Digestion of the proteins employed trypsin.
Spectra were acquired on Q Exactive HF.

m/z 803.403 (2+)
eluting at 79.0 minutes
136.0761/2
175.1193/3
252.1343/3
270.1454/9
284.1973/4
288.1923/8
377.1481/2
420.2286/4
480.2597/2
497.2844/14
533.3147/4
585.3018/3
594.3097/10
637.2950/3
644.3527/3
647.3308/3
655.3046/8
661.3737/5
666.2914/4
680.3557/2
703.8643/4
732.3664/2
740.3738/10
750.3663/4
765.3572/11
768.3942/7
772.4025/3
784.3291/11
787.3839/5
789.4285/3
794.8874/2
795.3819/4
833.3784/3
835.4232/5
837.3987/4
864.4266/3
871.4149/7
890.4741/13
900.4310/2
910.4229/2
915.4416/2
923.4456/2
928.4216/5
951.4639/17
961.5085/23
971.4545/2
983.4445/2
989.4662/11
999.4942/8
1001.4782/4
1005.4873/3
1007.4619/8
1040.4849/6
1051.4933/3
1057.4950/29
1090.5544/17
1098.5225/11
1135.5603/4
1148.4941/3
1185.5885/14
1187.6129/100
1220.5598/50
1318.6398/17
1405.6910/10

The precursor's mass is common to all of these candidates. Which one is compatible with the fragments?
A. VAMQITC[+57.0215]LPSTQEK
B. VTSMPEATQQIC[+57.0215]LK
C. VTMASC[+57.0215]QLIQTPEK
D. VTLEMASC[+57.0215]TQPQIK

Option B. b and y ions matched to peaks: 1 for A, 11 for B, 1 for C and 2 for D.

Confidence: secure
Fragment annotation:
* 1187.6129 = y(10)
* 961.5085 = y(8)
* 1318.6398 = y(11)
* 1090.5544 = y(9)
* 890.4741 = y(7)
* 594.3097 = y(10)++
* 1405.6910 = y(12)
* 270.1454 = b(3)-H2O
* 655.3046 = int. PEATQQ
* 661.3737 = y(5)
* 928.4216 = b(9)-NH3
* 420.2286 = y(3)
* 533.3147 = y(4)
* 772.4025 = y(6)-NH3
* 789.4285 = y(6)
* 585.3018 = y(10)-H2O++
* 644.3527 = y(5)-NH3
* 794.8874 = prec-NH3++